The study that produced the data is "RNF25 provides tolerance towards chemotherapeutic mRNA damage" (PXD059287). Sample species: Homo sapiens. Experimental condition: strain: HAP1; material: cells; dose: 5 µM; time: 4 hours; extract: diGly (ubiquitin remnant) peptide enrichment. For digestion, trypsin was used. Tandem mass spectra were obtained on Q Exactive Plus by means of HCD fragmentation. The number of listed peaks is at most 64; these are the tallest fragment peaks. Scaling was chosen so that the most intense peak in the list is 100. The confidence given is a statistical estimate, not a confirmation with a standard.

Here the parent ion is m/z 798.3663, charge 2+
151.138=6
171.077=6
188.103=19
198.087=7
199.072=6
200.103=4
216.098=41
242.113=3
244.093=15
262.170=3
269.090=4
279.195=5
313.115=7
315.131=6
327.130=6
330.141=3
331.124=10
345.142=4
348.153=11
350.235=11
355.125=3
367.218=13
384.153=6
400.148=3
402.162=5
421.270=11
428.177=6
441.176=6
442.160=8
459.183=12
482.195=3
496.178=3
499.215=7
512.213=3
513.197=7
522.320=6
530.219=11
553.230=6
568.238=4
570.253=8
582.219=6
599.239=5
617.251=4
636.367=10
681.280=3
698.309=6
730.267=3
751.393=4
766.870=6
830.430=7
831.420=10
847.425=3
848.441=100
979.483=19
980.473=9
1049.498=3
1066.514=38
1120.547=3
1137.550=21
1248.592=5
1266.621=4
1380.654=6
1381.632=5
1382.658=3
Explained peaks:
151.138: y1
188.103: a2
198.087: b2-H2O
199.072: b2-NH3
200.103: QA internal
216.098: b2
244.093: DQ internal
262.170: y2-NH3
279.195: y2
313.115: b3-H2O
315.131: DQA internal
327.130: PDN internal
331.124: b3
345.142: TDQ internal
350.235: y3
402.162: DQAS internal
421.270: y4
428.177: PDNT internal
441.176: b4-H2O
442.160: b4-NH3
459.183: b4
499.215: PDNTA internal
512.213: b5-H2O
513.197: b5-NH3
522.320: y5
530.219: b5
570.253: PDNTAA internal
599.239: b6-H2O
617.251: b6
636.367: y6
751.393: y7
830.430: y8-H2O
831.420: y8-NH3
848.441: y8
979.483: y9
1049.498: y10-NH3
1066.514: y10
1137.550: y11
1248.592: y12-NH3
1380.654: y13
Proposed peptide: NTDQASMPDNTAAQK(+4)
Estimated confidence: firm
Other contenders: none found
Error: -0.9 ppm
Intensity explained: 80%
Bonds covered: 13 of 14
Stretches of unproven order: N1-T2